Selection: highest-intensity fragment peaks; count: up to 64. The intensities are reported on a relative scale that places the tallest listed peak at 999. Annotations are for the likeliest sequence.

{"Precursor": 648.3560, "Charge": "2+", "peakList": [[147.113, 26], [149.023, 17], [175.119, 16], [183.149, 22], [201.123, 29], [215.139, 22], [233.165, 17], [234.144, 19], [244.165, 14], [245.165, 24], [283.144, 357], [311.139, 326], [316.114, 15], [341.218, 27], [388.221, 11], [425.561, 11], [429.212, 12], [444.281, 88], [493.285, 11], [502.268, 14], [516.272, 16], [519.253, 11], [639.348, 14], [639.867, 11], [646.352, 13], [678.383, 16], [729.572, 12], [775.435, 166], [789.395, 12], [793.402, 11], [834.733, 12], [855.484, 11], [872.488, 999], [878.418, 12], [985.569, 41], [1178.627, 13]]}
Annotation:
147.113: y1
234.144: y2
444.281: y4
678.383: y6
775.435: y7
388.221: y7²⁺
872.488: y8
985.569: y9
493.285: y9²⁺
311.139: b2
283.144: a2
639.348: prec-H2O²⁺
201.123: int(IS)
429.212: int(PPSF)
Shortlist: {"YFLPPSFPISK": "high"}
Modified residues: none; Molecular formula: C66H94N12O15; Calculated mass: 1294.6962 Da; Explained intensity: 86%; Bond coverage: 7 of 10; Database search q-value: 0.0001; Protein match: ATPase MORC2A (Morc2a, Q69ZX6); Protein's organism: Mus musculus; Precursor neutral mass: 1294.697 Da

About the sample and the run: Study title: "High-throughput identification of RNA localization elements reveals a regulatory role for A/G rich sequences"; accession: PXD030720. Source organism: Mus musculus. Recorded for this sample: material: RNA pull-down eluate from differentiated neuronal cell lysate; extract: desthiobiotinylated RNA affinity purification. Proteolysis was carried out with trypsin. The instrument in this experiment was Q Exactive HF. Multiply charged fragments may be listed at their singly charged m/z, since the data were charge-deconvoluted.